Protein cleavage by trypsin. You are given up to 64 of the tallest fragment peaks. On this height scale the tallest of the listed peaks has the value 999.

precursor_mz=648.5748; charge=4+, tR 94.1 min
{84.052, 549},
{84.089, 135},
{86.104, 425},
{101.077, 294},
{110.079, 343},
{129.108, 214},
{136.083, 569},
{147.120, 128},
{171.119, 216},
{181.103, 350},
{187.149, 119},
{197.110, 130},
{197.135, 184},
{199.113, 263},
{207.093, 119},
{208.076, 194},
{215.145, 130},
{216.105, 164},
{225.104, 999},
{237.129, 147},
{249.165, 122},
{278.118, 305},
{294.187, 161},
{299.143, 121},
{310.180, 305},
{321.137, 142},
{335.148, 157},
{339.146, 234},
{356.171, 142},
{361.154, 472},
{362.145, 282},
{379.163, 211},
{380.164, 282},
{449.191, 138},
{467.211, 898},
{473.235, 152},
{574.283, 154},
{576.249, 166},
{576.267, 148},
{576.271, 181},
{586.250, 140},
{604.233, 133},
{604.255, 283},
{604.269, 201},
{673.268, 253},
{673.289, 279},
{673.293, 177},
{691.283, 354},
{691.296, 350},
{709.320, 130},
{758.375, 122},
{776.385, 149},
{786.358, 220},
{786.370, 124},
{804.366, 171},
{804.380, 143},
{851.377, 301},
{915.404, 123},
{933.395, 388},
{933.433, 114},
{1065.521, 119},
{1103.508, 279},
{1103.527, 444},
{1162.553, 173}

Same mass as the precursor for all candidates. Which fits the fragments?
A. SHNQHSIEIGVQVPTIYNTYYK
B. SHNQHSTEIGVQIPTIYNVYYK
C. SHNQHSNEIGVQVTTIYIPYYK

Best fit: A

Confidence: 99%
Fragment ions: 225.104 (b2), 467.211 (b4), 361.154 (internal YNT-H2O), 1103.527 (b10), 691.296 (b6), 310.180 (y2), 851.377 (y6), 604.255 (b5), 380.164 (internal HNQ), 673.289 (b6-H2O), 339.146 (b3), 379.163 (internal YNT), 1162.553 (y9), 574.283 (y4), 473.235 (y3), 776.385 (a7), 576.267 (a5), 237.129 (y3++), 804.380 (b7), 321.137 (b3-H2O), 586.250 (b5-H2O), 449.191 (b4-H2O), 197.110 (a2), 786.370 (b7-H2O), 915.404 (b8-H2O), 207.093 (b2-H2O), 1065.521 (y8), 933.433 (b8)